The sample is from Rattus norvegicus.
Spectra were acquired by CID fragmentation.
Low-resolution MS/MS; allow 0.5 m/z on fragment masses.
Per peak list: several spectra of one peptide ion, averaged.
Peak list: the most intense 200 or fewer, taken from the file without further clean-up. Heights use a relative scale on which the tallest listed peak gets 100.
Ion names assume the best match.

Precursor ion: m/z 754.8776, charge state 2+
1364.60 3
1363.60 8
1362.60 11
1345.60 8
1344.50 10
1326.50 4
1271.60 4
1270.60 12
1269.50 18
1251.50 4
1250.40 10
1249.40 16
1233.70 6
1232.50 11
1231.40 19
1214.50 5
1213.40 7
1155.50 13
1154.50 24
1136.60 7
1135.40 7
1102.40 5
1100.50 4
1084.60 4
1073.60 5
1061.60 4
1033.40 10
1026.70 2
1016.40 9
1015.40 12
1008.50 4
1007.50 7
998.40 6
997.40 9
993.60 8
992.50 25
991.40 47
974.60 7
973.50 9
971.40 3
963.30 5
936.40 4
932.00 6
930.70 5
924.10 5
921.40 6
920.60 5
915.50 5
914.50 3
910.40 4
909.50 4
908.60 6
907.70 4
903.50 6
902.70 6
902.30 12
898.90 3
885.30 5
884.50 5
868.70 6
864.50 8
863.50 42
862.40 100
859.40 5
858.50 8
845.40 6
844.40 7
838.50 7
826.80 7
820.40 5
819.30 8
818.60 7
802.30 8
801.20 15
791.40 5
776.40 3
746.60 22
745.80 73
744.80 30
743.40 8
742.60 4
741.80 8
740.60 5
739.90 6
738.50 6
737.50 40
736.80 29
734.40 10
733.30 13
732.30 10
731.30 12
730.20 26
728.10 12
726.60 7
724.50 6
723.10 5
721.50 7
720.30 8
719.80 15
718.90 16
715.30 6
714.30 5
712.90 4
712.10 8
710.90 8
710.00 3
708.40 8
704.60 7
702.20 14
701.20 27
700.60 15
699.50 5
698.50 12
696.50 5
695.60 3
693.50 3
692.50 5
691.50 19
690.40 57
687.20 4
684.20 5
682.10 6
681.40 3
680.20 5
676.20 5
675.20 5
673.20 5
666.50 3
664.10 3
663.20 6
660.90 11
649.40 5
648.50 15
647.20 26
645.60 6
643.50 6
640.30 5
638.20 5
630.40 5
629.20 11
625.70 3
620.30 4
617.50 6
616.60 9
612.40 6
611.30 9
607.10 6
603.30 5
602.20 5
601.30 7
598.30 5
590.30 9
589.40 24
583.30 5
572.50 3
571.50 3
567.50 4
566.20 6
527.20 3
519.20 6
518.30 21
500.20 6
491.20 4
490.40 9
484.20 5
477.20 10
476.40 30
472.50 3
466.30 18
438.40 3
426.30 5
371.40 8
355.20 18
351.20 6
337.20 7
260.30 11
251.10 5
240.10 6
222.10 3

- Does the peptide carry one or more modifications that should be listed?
  Yes - cyclisation to pyroglutamate on Q1.

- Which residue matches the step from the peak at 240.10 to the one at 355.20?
  The distance between the peaks is 115.10, which fits the residue mass of aspartate (D), 115.03.

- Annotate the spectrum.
  y2 at 260.30, y4 at 476.40, y5 at 589.40, y6 at 690.40, y8 at 862.40, y9 at 991.40, y10 at 1154.50, y11 at 1269.50, b2 at 240.10, b3 at 355.20, b4 at 518.30, b5 at 647.20, b7 at 819.30, b9 at 1033.40, b11 at 1249.40, b12 at 1362.60, y7-H2O at 743.40, y8-H2O at 844.40, y9-H2O at 973.50, b2-H2O at 222.10, b4-H2O at 500.20, b5-H2O at 629.20, b6-H2O at 730.20, b7-H2O at 801.20, b8-H2O at 902.30, b9-H2O at 1015.40, b10-H2O at 1102.40, b11-H2O at 1231.40, b12-H2O at 1344.50, parent-H2O++ at 745.80, y4 isotope at 477.20, b4 isotope at 519.20, y5 isotope at 590.30, y6 isotope at 691.50, b6-H2O isotope at 731.30, b7 isotope at 820.40, y8 isotope at 863.50, y9-H2O isotope at 974.60, y9 isotope at 992.50, y10 isotope at 1155.50, b11 isotope at 1250.40, y11 isotope at 1270.60, b12 isotope at 1363.60

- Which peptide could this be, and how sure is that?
  Q[-17.0265]KDYETATLSEIK
Confidence in the match: near certain, 99%